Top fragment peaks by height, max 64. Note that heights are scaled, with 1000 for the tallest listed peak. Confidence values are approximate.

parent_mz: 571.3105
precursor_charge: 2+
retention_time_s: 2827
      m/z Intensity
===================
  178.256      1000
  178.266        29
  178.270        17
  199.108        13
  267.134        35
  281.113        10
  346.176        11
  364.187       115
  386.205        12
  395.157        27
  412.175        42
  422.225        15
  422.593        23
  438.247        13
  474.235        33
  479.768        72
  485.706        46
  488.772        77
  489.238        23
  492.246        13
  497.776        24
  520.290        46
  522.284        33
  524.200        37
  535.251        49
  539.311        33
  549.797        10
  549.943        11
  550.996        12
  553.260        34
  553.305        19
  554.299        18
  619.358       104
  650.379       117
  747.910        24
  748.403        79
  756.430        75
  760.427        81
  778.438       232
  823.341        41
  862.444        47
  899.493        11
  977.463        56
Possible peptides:
1. ARFFKQPTF (very high, 99%)
Chemical formula: C56H80N14O12
Mass error: -1.4 ppm
Intensity explained: 29%
Annotated peaks:
267.13 → y2
364.19 → y3
492.25 → y4
522.28 → b4
650.38 → b5
778.44 → b6
438.25 → b7++
488.77 → b8++
346.18 → y3-H2O
474.24 → y4-H2O
760.43 → b6-H2O
479.77 → b8-H2O++
Likely also present: SRIYVENDF (2+, m/z 571.78): y2 281.11, y3 395.16, b4 520.29, y4 524.20, b5 619.36, b6 748.40, b7 862.44

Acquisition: Sample source (organism): Homo sapiens. Recorded for this sample: material: brain tumor tissue; clinical group: medulloblastoma; extract: HLA class I immunoprecipitation (W6/32). Digestion enzyme: none used. Recorded with CID fragmentation (instrument: Orbitrap Fusion Lumos).